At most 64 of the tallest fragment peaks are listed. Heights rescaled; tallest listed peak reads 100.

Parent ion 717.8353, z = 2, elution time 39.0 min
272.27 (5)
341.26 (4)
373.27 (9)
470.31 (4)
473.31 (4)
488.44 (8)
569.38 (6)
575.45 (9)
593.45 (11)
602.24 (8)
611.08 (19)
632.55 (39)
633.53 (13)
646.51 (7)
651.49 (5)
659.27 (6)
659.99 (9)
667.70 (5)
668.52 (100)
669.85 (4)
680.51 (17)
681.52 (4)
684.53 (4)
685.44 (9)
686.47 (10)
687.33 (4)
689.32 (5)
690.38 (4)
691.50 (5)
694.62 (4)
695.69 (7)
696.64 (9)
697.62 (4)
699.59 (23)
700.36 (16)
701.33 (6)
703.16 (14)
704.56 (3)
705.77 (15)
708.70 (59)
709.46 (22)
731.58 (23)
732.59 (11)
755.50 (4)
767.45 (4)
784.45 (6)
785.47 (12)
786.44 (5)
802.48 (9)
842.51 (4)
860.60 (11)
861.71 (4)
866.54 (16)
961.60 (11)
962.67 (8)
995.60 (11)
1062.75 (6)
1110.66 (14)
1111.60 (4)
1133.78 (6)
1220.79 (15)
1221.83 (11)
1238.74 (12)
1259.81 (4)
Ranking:
#1 VPQDEWSGYTPR 0.99
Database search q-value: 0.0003; Species: Mus musculus; Precursor neutral mass: 1433.656 Da; Order not shown by the fragments: G8-Y9, P11-R12
Fragment ions: {"272.27": "y(2)", "373.27": "y(3)", "593.45": "y(5)", "680.51": "y(6)", "866.54": "y(7)", "995.60": "y(8)", "1110.66": "y(9)", "1238.74": "y(10)", "668.52": "y(11)^2", "569.38": "b(5)", "755.50": "b(6)", "842.51": "b(7)", "575.45": "y(5)-H2O", "611.08": "y(10)-H2O^2", "708.70": "precursor-H2O^2", "681.52": "y(6) isotope", "1111.60": "y(9) isotope"}

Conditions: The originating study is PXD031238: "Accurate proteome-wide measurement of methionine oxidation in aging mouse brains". The sample derives from Mus musculus. Conditions of this sample: strain: C57BL/6; material: brain cortex. The protease here was trypsin. Instrument: Orbitrap Fusion Lumos, CID. Low-resolution MS/MS; allow 0.5 m/z on fragment masses.